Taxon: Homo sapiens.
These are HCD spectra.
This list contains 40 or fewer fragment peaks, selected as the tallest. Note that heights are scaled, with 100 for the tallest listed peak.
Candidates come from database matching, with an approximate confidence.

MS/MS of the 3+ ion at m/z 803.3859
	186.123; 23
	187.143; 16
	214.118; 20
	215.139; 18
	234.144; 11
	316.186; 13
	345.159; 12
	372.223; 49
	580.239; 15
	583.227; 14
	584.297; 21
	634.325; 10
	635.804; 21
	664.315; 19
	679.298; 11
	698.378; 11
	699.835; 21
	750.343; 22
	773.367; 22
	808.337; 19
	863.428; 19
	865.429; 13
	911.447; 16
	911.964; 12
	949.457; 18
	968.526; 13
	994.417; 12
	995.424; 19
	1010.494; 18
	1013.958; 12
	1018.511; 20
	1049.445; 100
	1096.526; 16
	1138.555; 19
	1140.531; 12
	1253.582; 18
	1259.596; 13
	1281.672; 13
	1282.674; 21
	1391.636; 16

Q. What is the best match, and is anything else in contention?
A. KGPVTDVAYSHDGAFLAVC[Carbamidomethyl]DASK
Confidence in the match: high

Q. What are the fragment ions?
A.
mz,ion
234.144,y2+
580.239,y5+
750.343,y7+
863.428,y8+
1010.494,y9+
1138.555,y11+
1253.582,y12+
1013.958,y19++
1140.531,y22++
186.123,b2+
1018.511,b10+
635.804,b12++
664.315,b13++
699.835,b14++
773.367,b15++
865.429,b17++